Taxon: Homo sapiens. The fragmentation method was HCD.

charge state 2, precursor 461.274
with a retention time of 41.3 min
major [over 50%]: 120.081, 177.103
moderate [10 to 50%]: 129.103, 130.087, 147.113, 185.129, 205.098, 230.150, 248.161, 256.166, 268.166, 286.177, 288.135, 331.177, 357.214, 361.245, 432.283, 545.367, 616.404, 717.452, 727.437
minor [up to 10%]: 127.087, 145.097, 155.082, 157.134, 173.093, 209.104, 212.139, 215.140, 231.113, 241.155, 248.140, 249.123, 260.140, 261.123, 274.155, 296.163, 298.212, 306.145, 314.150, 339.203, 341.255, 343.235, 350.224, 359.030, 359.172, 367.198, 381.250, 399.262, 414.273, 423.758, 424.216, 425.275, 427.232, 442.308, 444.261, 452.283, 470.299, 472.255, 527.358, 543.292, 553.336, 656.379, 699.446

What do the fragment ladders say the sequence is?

Converting the precursor at m/z 461.274 (2+) to neutral mass gives 920.533 Da.

With water plus a proton (19.018) as the starting point, the y ladder from the C-terminus reads:
y1 147.113: +128.095 = K
y2 248.161: +101.048 = T
y3 361.245: +113.084 = L/I
y4 432.283: +71.038 = A
y5 545.367: +113.084 = L/I
y6 616.404: +71.037 = A
y7 717.452: +101.048 = T
Step from the last y ion to MH+: 204.09 = a gap (could be F + G, in either order)

b series, read from the N-terminus, starting from a proton (1.007):
b2 205.098: +204.091 = a gap (could be F + G, in either order)
b3 306.145: +101.047 = T

So far the sequence reads [204.091 Da]TALALTK, with masses in place of the unread parts. Mass does not tell L from I, so L stands for either.

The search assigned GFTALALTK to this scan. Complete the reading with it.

GF accounts for the 204.091 gap (calc. 204.090).
The peptide's calculated mass is 920.533 Da.

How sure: high, 99%
Peak annotations:
120.081 → immonium F
177.103 → a2
545.367 → y5
248.161 → y2
432.283 → y4
616.404 → y6
717.452 → y7
129.103 → y1-H2O
361.245 → y3
205.098 → b2
147.113 → y1
288.135 → b3-H2O
286.177 → internal TAL
185.129 → internal AL
130.087 → y1-NH3
357.214 → internal TALA
230.150 → y2-H2O
268.166 → internal TAL-H2O
256.166 → internal ALA
145.097 → internal TA-CO
543.292 → b6-H2O
173.093 → internal TA
157.134 → internal AL-CO
155.082 → internal TA-H2O
306.145 → b3
359.172 → b4-H2O
215.140 → internal LT
350.224 → y7-H2O 2+
414.273 → y4-H2O
423.758 → y8-H2O 2+
699.446 → y7-H2O
656.379 → b7-H2O
343.235 → y3-H2O
399.262 → internal LALT
527.358 → y5-H2O
472.255 → b5-H2O
298.212 → internal LAL
249.123 → internal FT
231.113 → internal FT-H2O